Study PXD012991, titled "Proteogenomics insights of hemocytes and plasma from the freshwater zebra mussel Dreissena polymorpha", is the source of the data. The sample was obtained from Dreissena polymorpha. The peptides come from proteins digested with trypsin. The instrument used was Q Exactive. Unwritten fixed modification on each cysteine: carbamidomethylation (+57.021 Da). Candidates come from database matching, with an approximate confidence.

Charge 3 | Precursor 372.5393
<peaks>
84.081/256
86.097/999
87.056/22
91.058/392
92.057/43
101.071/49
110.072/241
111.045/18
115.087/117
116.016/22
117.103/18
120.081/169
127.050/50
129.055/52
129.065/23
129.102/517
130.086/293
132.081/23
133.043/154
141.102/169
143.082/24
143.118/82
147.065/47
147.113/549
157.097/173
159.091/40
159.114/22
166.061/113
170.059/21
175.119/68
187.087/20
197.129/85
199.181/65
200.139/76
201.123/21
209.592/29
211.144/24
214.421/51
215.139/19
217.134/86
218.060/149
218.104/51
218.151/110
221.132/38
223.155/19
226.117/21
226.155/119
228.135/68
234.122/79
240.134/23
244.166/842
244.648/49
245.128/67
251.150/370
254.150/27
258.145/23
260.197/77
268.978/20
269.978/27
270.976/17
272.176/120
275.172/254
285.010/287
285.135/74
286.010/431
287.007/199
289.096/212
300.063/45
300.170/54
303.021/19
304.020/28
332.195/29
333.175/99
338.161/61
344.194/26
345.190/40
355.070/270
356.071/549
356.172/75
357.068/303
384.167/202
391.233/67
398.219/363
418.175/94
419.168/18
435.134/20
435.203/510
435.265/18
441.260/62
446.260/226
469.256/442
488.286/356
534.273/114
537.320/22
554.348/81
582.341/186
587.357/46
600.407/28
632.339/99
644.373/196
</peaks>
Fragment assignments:
| m/z | ion |
|---|---|
| 147.11 | y1 +K |
| 218.15 | y2 +A |
| 275.17 | y3 +G |
| 435.20 | y4 +C |
| 218.10 | y4²⁺ |
| 534.27 | y5 +V |
| 240.13 | y7³⁺ +AL |
| 251.15 | b2 +IH |
| 398.22 | b3 +F |
| 469.26 | b4 +A |
| 582.34 | b5 +L |
| 129.10 | y1-H2O |
| 130.09 | y1-NH3 |
| 200.14 | y2-H2O |
| 201.12 | y2-NH3 |
| 258.15 | y3-NH3 |
| 418.18 | y4-NH3 |
| 209.59 | y4-NH3²⁺ |
| 223.16 | a2 |
| 441.26 | a4 |
| 554.35 | a5 |
| 289.10 | internal CGA |
| 332.20 | internal FAL |
| 356.17 | internal HFA |
| 84.08 | imm K-NH3 |
| 86.10 | imm L/I |
| 110.07 | imm H |
| 120.08 | imm F |
| 133.04 | imm C(cam) |
Top hit: IHFALVCGAK - very strong
Mods: only the fixed ones
Formula: C51H82N14O12S
Monoisotopic mass: 1114.5957 Da
Precursor mass error: +0.3 ppm
Intensity explained: 46%
Neutral mass: 1114.596 Da